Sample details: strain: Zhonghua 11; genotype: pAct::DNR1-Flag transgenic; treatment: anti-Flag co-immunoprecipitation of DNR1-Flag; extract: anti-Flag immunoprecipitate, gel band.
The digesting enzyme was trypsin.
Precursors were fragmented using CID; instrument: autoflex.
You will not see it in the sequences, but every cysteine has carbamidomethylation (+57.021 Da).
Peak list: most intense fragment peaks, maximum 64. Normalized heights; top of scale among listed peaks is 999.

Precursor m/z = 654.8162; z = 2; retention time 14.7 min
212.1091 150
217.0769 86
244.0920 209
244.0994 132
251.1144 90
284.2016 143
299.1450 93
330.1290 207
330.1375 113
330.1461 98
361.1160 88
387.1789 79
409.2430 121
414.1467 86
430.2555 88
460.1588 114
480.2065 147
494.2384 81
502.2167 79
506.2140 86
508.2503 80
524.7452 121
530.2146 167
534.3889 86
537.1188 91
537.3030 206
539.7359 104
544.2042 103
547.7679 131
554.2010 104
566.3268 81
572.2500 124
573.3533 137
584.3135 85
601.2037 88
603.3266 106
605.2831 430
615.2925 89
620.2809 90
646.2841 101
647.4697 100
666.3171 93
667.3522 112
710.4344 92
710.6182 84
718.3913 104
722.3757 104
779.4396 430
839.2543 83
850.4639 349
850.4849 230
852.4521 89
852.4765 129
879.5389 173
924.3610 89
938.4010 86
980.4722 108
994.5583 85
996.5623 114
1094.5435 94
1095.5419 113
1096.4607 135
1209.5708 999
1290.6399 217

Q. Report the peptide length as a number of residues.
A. It contains 11 residues.

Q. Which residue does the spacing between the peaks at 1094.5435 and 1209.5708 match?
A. The spacing comes out at 115.0273. That corresponds to aspartate (D), residue mass 115.0269.

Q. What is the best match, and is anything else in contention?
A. VDDEALEKFDK
Conf.: high
Lower-ranked matches: none

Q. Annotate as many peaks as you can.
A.
  330.1290 b3
  502.2167 a5
  530.2146 b5
  537.3030 y4
  547.7679 y9^2
  605.2831 y10^2
  779.4396 y6
  850.4639 y7
  1094.5435 y9
  1095.5419 y9 13C
  1209.5708 y10

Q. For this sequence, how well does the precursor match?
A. With a calculated m/z of 654.8195, the error comes to -5.1 ppm.

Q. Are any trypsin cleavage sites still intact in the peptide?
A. Missed cleavage count: 1; located after K8.